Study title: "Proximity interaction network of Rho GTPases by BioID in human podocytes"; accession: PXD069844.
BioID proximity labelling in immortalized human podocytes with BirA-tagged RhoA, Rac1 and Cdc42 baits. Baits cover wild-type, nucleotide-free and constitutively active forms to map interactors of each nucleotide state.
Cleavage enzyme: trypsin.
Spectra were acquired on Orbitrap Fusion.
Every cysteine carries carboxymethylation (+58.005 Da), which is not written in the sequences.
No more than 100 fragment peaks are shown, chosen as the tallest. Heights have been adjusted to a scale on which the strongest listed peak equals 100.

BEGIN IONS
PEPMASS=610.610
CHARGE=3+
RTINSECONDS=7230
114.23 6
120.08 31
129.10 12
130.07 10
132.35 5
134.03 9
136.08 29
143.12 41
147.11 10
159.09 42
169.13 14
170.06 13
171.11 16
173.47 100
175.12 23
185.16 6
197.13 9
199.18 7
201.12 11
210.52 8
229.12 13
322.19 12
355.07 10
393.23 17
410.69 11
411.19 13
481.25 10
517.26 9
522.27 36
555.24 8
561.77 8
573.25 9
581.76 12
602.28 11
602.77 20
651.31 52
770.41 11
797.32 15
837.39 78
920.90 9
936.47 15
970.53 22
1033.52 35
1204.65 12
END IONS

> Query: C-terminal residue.
R, that is, arginine.

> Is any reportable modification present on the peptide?
No, there is none to report.

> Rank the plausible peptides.
AVYSTNCPVWEEAFR [secure]

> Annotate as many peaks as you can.
y1 at 175.12, y2 at 322.19, y3 at 393.23, y4 at 522.27, y5 at 651.31, y6 at 837.39, y7 at 936.47, y8 at 1033.52, y8(2+) at 517.26, b2 at 171.11, b7 at 797.32, y6-NH3(2+) at 410.69, a2 at 143.12, int PV-CO at 169.13, int PV at 197.13, immonium F at 120.08, immonium Y at 136.08, immonium W at 159.09

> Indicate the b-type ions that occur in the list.
b2 and b7.